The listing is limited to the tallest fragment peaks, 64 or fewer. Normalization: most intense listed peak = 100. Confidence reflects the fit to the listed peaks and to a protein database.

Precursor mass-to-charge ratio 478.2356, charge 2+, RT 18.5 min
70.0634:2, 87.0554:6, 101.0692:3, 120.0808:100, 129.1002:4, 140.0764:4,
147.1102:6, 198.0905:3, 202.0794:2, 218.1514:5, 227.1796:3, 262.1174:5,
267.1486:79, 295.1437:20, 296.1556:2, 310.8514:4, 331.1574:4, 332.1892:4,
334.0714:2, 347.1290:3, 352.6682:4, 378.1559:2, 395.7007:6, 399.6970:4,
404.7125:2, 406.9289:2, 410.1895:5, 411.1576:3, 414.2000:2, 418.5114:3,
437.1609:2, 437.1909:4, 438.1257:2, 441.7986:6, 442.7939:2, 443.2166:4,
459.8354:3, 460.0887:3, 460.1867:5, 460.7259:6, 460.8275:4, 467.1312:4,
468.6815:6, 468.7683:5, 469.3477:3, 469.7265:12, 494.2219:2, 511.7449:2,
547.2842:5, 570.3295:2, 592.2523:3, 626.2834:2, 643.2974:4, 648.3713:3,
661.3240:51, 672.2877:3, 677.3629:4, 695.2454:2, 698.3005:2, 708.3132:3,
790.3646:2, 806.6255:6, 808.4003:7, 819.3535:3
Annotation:
* 147.11 = y1 +K
* 218.15 = y2 +A
* 332.19 = y3 +N
* 547.28 = y5 +SQ
* 661.32 = y6 +N
* 808.40 = y7 +F
* 295.14 = b2 +FF
* 443.22 = y4-17
* 395.70 = y7-18^2
* 267.15 = a2
* 469.73 = parent-17^2
* 262.12 = int(FN)
* 87.06 = immonium N
* 101.07 = immonium Q
* 120.08 = immonium F
Peptide call: FFNSQNAK
Probability correct: 0.99
Lower-ranked matches: none close
PTMs: none
Theoretical neutral mass: 954.4559 Da
Error: +0.7 ppm
Protein: Protein disulfide-isomerase (L484_013361, W9R743)
Location: 261-268
Precursor neutral mass: 954.457 Da
Order not shown by the fragments: S4-Q5

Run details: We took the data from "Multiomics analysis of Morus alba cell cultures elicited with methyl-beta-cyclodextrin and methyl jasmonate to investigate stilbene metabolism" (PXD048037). Sampled organism(s): Morus alba. Sample details: material: suspension culture cells; extract: total protein, phenol extraction, tryptic digest; time: 72 h. The sample was digested using trypsin. Spectra were recorded on 6550 iFunnel Q-TOF LC/MS using CID fragmentation.